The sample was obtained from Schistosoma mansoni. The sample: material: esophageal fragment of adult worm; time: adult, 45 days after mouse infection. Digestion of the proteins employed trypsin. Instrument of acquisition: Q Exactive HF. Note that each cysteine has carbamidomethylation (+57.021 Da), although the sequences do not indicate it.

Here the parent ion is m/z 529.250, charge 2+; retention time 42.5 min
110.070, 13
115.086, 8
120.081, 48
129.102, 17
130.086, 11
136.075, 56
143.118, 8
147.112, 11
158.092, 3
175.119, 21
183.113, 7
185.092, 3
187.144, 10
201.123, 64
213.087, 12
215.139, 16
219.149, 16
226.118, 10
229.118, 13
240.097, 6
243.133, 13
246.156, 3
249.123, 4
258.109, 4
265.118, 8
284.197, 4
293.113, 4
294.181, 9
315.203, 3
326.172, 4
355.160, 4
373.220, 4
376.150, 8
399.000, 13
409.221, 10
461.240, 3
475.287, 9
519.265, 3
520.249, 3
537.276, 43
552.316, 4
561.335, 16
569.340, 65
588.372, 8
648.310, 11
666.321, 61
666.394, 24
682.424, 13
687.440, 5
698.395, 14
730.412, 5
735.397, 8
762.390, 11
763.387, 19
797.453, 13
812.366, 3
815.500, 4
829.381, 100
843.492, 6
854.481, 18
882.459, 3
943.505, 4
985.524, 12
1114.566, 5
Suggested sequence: DLYEQYAR 0.99
Theoretical neutral mass: 1056.4876 Da | Matched intensity: 44% | Bond coverage: 6 of 7 | Observed mass: 1056.485 Da | Residues whose order the peaks leave open: D1-L2
Assigned peaks:
- y6, 829.381
- a2, 201.123
- y5, 666.321
- immonium Y, 136.075
- y4, 537.276
- y1, 175.119
- b2, 229.118
- y5-H2O, 648.310
- y3, 409.221
- int YE-CO, 265.118
- int EQ-H2O, 240.097
- int YE, 293.113
- int EQ, 258.109
- y2, 246.156
- y1-NH3, 158.092
- y4-H2O, 519.265
- parent-H2O^2, 520.249
Another precursor seems to contribute: LEQVISGALK/2 at m/z 529.32, with y1 147.112, b2 243.133, y5 475.287, y6 588.372, y7 687.440, y8 815.500